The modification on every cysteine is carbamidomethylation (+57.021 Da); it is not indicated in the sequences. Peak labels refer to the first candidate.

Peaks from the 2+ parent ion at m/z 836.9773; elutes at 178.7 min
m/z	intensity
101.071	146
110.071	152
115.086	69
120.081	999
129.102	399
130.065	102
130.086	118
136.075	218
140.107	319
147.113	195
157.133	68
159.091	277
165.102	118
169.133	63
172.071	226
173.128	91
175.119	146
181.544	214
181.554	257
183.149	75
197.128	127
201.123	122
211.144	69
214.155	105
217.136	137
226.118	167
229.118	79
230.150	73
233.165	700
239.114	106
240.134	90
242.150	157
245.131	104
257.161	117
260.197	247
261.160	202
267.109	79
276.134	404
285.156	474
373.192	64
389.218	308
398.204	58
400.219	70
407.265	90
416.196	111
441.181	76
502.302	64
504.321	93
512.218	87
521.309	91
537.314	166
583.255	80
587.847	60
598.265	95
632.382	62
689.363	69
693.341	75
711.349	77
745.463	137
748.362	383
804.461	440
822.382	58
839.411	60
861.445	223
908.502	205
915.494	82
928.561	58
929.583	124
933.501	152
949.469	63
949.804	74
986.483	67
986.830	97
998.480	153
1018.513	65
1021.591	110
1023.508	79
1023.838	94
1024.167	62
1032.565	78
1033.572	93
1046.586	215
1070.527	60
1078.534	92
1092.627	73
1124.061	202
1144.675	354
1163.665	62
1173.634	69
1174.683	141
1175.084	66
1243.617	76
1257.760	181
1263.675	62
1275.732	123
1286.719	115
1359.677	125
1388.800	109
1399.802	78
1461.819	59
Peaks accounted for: 147.113 y1 | 260.197 y2 | 504.321 y4 | 632.382 y5 | 745.463 y6 | 929.583 y7 | 1144.675 y9 | 1257.760 y10 | 1388.800 y11 | 172.071 b2 | 285.156 b3 | 416.196 b4 | 129.102 y1-H2O | 130.086 y1-NH3 | 257.161 a3 | 101.071 imm Q
Putative peptide: GNIMLSQK[Propionyl]LQMILK
Probability correct: 0.90
Alternatives: n/a
Modifications: propionylation on K8; Elemental formula: C74H133N19O20S2; Explained intensity: 21%; Source protein: Peroxisomal multifunctional enzyme type 2 (HSD17B4, P51659); Organism: Homo sapiens; Neutral mass: 1671.940 Da; Residues the ladder does not order: G1-N2, S6-Q7, M11-I12

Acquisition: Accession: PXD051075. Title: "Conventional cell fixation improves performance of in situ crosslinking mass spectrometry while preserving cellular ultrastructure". The study's record names Escherichia coli and Homo sapiens. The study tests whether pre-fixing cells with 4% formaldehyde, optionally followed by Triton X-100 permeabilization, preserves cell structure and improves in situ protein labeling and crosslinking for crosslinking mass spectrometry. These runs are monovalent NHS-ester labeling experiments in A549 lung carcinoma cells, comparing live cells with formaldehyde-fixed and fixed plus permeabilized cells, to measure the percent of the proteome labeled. Sample details: strain: A549; material: cells; treatment: 4% formaldehyde fixation; dose: 1 mM labeling reagent; time: 30 min labeling; medium: Ham's F-12K with 10% FBS. Digestion: trypsin. Acquisition details: instrument Orbitrap Eclipse, fragmentation HCD.